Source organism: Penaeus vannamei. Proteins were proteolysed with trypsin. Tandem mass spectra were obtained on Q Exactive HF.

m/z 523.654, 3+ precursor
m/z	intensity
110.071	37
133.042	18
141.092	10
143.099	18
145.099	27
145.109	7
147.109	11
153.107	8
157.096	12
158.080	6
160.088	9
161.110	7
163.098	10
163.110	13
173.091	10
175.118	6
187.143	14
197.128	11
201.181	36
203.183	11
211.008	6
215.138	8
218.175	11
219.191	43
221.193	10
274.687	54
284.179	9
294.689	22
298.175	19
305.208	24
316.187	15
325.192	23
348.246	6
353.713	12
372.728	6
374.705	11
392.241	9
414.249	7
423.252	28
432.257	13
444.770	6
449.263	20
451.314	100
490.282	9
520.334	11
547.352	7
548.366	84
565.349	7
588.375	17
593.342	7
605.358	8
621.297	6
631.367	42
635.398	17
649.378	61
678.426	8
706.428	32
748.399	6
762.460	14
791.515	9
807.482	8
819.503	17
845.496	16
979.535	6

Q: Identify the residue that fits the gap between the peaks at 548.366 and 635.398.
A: Observed 87.032, residue mass 87.032, matched to serine (S).

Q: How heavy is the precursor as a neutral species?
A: (m/z − 1.00728) × 3 = 1567.940 Da.

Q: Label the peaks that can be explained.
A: {"451.314": "y1 +K[+304.2054]", "548.366": "y2 +P", "274.687": "y2^2", "635.398": "y3 +S", "706.428": "y4 +A", "807.482": "y5 +T", "392.241": "b1 +[+304.2054]-S", "449.263": "b2 +G", "649.378": "b4 +VT", "762.460": "b5 +I", "631.367": "b4-18", "845.496": "b6-18", "520.334": "a3", "157.096": "int. GV", "173.091": "int. TA", "187.143": "int. TI-28", "197.128": "int. TI-18", "215.138": "int. TI", "298.175": "int. TIT-18", "316.187": "int. TIT", "305.208": "intact tag"}

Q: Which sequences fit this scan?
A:
1. [+304.2054]-SGVTITASPK[+304.2054]	firm, 99%

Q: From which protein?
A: Large ribosomal subunit protein uL6 (C7M84_012388, A0A3R7M1R2), residues 131 to 140.

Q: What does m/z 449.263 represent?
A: Peak m/z 449.263 -> b2: the first 2 residues (SG), charge 1+.

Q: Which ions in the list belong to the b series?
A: b1, b2, b4 and b5.